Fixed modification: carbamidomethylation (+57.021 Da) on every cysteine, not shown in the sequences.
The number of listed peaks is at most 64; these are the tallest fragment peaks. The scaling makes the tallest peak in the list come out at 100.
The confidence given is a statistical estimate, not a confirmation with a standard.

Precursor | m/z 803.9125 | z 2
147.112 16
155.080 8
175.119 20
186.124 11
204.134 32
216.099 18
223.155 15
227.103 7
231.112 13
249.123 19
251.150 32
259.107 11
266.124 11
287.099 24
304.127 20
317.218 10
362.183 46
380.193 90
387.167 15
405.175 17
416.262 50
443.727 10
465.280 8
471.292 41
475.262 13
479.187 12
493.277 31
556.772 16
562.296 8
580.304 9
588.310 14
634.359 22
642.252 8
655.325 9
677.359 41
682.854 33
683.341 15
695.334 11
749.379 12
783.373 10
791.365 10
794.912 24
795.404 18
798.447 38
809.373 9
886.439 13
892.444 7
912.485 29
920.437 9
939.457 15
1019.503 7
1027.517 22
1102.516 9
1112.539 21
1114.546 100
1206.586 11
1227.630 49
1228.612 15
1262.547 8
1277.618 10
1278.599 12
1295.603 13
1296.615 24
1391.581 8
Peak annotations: 175.119 = y1, 223.155 = LH-CO internal, 251.150 = LH internal, 362.183 = b3-H2O, 380.193 = b3, 416.262 = y4, 465.280 = a4, 475.262 = b4-H2O, 493.277 = b4, 562.296 = b5-H2O, 580.304 = b5, 588.310 = y6, 682.854 = y13^2+, 695.334 = b6, 791.365 = b7-H2O, 794.912 = prec-H2O^2+, 795.404 = prec-NH3^2+, 798.447 = y8, 809.373 = b7, 912.485 = y9, 1019.503 = b9, 1027.517 = y10, 1114.546 = y11, 1227.630 = y12
Proposed sequence: ELHLSDNPLGDAGLR
ID confidence: 99%
Modifications: none
Chemical formula: C68H111N21O24
Calculated mass: 1605.8111 Da
Mass error: -0.4 ppm
Explained intensity: 53%
Cleavages seen: 9 of 14
Protein: Ribonuclease inhibitor (RNH1, A0AAA9SSX1)
Protein positions: 186-200
Observed mass: 1605.810 Da
Order not shown by the fragments: E1-L2, P8-L9, G10-D11, A12-L14
Another precursor seems to contribute: SQECYFDPELYR (2+), giving 216.099 = b2, 677.359 = y5, 939.457 = y7, 1102.516 = y8, 1262.547 = y9

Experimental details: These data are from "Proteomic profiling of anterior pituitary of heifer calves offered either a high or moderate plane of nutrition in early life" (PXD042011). The sample is from Bos taurus. Recorded for this sample: material: anterior pituitary; time: 21 weeks of age. Proteins were subjected to digestion with trypsin. The measurements used Q Exactive HF as the mass spectrometer and HCD for fragmentation.